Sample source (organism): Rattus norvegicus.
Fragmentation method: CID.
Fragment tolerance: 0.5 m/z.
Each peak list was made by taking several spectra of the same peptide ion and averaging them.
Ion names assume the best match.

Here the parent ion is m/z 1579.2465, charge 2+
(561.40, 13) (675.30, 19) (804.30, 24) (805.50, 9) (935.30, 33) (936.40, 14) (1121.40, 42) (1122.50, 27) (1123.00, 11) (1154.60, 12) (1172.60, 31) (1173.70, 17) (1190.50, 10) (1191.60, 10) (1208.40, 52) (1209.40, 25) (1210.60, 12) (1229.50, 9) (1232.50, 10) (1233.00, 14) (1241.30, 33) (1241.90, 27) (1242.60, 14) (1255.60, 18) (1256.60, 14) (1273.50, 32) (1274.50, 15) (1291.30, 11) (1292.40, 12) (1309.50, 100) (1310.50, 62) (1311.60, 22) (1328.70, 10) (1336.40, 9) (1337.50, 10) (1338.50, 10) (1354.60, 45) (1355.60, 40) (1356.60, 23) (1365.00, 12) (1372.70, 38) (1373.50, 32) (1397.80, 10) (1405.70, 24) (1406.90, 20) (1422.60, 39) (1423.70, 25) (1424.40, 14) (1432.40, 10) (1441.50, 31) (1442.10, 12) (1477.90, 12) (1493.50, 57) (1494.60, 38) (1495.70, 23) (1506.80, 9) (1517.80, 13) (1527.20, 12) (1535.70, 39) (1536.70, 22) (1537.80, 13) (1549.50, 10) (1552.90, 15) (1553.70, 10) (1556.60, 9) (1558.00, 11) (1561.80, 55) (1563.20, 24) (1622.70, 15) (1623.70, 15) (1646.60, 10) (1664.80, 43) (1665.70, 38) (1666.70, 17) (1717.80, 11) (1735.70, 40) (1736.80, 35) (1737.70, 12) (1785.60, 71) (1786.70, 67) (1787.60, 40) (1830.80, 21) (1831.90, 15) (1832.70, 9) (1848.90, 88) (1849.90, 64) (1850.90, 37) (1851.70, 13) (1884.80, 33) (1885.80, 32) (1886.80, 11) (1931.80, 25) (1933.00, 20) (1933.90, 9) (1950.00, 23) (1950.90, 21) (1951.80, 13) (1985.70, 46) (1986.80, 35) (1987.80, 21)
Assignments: y6 = 675.30, y7 +E = 804.30, y8 +M = 935.30, y9 +W = 1121.40, y10 +S = 1208.40, y11 +T = 1309.50, y12 +I = 1422.60, y13 +A = 1493.50, y14 +E = 1622.70, y15 +Y = 1785.60, y16 +V = 1884.80, y17 +T = 1985.70, y22++ = 1241.30, y25++ +TLD = 1405.70, b11 = 1172.60, b12 +T = 1273.50, b13 +V = 1372.70, b14 +Y = 1535.70, b15 +E = 1664.80, b16 +A = 1735.70, b17 +I = 1848.90, b18 +T = 1950.00, b11-H2O = 1154.60, b12-H2O = 1255.60, b13-H2O = 1354.60, b16-H2O = 1717.80, b17-H2O = 1830.80, y21++ or y10-H2O = 1190.50, y8 isotope = 936.40, y9 isotope = 1122.50, b11 isotope = 1173.70, y10 isotope = 1209.40, b12-H2O isotope = 1256.60, b12 isotope = 1274.50, y11 isotope = 1310.50, b13-H2O isotope = 1355.60, b13 isotope = 1373.50, y12 isotope = 1423.70, y13 isotope = 1494.60, b14 isotope = 1536.70, y14 isotope = 1623.70, b15 isotope = 1665.70, b16 isotope = 1736.80, y15 isotope = 1786.70, b17-H2O isotope = 1831.90, b17 isotope = 1849.90, y16 isotope = 1885.80, b18 isotope = 1950.90, y17 isotope = 1986.80
Plausible peptides: {"YLATLDTLSGHTVYEAITSWMENMPEGK": "99%"}
Modifications: none; Molecular formula: C140H213N33O46S2; Calculated monoisotopic mass: 3156.4784 Da; Bonds covered: 14 of 27; Stretches of unproven order: Y1-A3, T4-D6, T7-H11, N23-K28